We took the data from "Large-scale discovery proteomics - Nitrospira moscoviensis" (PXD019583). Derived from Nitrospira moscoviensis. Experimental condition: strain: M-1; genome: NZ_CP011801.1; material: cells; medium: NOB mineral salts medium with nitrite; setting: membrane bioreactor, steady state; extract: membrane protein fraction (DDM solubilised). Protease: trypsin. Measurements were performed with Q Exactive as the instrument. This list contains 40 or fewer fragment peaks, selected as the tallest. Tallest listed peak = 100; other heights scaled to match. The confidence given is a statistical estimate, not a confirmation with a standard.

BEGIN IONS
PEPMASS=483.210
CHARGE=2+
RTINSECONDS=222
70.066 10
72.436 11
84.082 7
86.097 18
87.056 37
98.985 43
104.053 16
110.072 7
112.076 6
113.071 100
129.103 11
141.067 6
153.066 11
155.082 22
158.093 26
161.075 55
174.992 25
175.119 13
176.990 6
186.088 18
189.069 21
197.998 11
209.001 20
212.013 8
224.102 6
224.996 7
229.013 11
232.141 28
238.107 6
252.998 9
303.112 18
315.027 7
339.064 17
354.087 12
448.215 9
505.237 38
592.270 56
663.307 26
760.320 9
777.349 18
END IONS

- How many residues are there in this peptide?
  A total of 10 residues.

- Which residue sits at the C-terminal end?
  Arginine, symbol R.

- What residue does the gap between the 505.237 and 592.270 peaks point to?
  The gap is 87.033, which matches serine (S), residue mass 87.032.

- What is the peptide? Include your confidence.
  GMNASGSEGR - confident

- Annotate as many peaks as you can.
  592.27 y6, 161.08 a2, 505.24 y5, 87.06 immonium N, 232.14 y2, 663.31 y7, 158.09 y1-NH3, 189.07 b2, 777.35 y8, 186.09 NA internal, 303.11 b3, 104.05 immonium M, 175.12 y1, 760.32 y8-NH3, 448.22 y4